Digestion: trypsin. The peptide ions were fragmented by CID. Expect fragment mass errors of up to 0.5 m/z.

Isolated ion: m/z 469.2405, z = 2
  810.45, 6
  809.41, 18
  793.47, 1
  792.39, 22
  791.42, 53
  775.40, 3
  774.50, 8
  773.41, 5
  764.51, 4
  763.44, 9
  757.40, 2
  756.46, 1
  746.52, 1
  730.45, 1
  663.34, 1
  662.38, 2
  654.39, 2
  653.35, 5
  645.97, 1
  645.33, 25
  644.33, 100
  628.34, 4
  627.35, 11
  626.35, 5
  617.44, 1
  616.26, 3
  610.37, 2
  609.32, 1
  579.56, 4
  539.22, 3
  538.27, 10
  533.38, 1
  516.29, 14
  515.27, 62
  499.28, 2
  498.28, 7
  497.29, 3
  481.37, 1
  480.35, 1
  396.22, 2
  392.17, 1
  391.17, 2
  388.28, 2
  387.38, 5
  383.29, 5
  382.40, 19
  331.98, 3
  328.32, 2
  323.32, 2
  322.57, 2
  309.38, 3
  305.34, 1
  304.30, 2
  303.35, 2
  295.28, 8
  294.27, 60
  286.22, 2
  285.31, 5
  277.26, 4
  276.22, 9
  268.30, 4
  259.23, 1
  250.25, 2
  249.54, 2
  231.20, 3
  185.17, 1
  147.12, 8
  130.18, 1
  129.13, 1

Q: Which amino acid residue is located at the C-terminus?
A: K (lysine).

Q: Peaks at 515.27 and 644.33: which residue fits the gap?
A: The match is glutamate (E): gap 129.06, residue mass 129.04.

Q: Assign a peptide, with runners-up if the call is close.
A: {"KRDDEFK": "almost certain, 99%"}

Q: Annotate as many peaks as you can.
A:
b5: 644.33
b4: 515.27
y2: 294.27
b6: 791.42
b5 iso1: 645.33
y6: 809.41
b4 iso1: 516.29
b5-NH3: 627.35
y4: 538.27
y2-H2O: 276.22
a6: 763.44
b6-NH3: 774.50
y1: 147.12
b4-NH3: 498.28
y6 iso1: 810.45
b5-H2O: 626.35
b6-H2O: 773.41
b2: 285.31
y5: 653.35
b5-NH3 iso1: 628.34
b2-NH3: 268.30
b6-NH3 iso1: 775.40
y4 iso1: 539.22
b4-H2O: 497.29
b4-NH3 iso1: 499.28
y5 iso1: 654.39